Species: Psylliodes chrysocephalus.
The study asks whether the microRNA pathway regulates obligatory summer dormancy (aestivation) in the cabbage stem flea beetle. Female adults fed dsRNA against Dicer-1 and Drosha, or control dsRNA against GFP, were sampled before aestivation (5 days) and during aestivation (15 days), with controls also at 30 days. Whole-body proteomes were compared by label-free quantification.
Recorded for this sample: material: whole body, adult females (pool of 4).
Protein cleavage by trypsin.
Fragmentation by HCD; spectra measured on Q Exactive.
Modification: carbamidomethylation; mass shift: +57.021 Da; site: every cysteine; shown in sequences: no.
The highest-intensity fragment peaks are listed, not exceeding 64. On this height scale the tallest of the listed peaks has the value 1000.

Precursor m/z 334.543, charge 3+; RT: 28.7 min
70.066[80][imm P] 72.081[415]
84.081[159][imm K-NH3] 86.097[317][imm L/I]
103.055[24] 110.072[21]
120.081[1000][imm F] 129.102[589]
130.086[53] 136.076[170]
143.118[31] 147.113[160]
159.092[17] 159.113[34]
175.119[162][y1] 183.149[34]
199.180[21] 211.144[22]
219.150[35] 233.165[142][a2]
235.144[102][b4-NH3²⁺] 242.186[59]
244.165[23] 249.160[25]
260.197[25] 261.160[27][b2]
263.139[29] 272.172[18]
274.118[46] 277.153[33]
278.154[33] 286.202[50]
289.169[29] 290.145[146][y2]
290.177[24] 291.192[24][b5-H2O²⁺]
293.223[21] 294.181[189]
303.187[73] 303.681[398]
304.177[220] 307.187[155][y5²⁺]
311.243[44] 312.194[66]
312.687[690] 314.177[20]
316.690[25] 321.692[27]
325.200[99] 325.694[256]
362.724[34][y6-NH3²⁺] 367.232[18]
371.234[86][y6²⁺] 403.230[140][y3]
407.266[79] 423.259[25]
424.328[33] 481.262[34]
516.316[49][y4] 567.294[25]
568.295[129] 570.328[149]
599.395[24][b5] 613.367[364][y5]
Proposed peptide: FLKPLIDR, 0.99
Molecular formula: C48H80N12O11
Explained intensity: 39%
Bond coverage: 6 of 7
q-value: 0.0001
Source protein: non-specific serine/threonine protein kinase (PSYICH_LOCUS4557, A0A9P0CR31)
Organism: Psylliodes chrysocephalus